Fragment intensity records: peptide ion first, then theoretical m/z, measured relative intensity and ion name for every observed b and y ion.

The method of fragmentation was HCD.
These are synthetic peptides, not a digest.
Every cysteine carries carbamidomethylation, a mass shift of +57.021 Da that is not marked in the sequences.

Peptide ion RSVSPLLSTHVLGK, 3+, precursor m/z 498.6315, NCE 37
[
147.11,5% (y1)
204.13,14% (y2)
215.62,3% (b4^2)
264.15,9% (b5^2)
277.18,5% (y5^2)
317.22,12% (y3)
327.70,3% (y6^2)
343.21,8% (b3)
371.22,3% (y7^2)
377.23,1% (b7^2)
416.29,12% (y4)
427.76,2% (y8^2)
430.24,100% (b4)
527.29,3% (b5)
539.80,5% (b10^2)
553.35,10% (y5)
589.34,2% (b11^2)
640.38,68% (b6)
654.39,8% (y6)
741.43,22% (y7)
753.46,6% (b7)
840.49,2% (b8)
854.51,11% (y8)
941.54,7% (b9)
967.59,2% (y9)
]

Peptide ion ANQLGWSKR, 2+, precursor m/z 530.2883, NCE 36
[
175.12,27% (y1)
186.09,18% (b2)
303.21,4% (y2)
314.15,21% (b3)
390.25,18% (y3)
494.77,3% (y8^2)
576.33,13% (y4)
633.35,100% (y5)
746.43,49% (y6)
874.49,21% (y7)
]

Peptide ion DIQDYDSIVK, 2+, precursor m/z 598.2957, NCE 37
[
147.11,74% (y1)
229.12,54% (b2)
246.18,100% (y2)
357.18,10% (b3)
359.27,25% (y3)
362.70,6% (y6^2)
446.30,85% (y4)
472.20,4% (b4)
561.32,58% (y5)
724.39,59% (y6)
839.41,72% (y7)
967.47,40% (y8)
]

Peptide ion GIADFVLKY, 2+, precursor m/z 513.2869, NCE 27
[
171.11,45% (b2)
182.08,39% (y1)
242.15,9% (b3)
310.18,20% (y2)
357.18,4% (b4)
423.26,15% (y3)
522.33,8% (y4)
603.31,16% (b6)
669.40,17% (y5)
716.40,13% (b7)
784.42,29% (y6)
844.49,6% (b8)
855.46,100% (y7)
]

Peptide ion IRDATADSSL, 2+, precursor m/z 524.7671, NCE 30
[
132.10,80% (y1)
219.13,92% (y2)
270.19,4% (b2)
279.16,2% (b5^2)
306.17,12% (y3)
314.67,3% (b6^2)
372.19,28% (b7^2)
385.22,3% (b3)
415.70,18% (b8^2)
421.19,2% (y4)
456.26,8% (b4)
459.22,6% (b9^2)
468.23,5% (y9^2)
492.23,3% (y5)
557.30,28% (b5)
628.34,42% (b6)
743.37,100% (b7)
830.40,81% (b8)
917.43,77% (b9)
935.44,2% (y9)
]

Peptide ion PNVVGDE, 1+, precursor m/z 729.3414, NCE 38
[
148.06,3% (y1)
212.10,77% (b2)
263.09,2% (y2)
311.17,100% (b3)
320.11,4% (y3)
410.24,13% (b4)
419.18,6% (y4)
467.26,2% (b5)
518.25,2% (y5)
582.29,5% (b6)
]

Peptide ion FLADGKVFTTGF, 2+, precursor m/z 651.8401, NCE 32
[
166.09,88% (y1)
223.11,47% (y2)
261.16,100% (b2)
324.16,20% (y3)
332.20,10% (b3)
400.22,14% (y7^2)
671.34,8% (y6)
731.41,10% (b7)
799.43,7% (y7)
856.46,21% (y8)
971.48,36% (y9)
1042.52,88% (y10)
]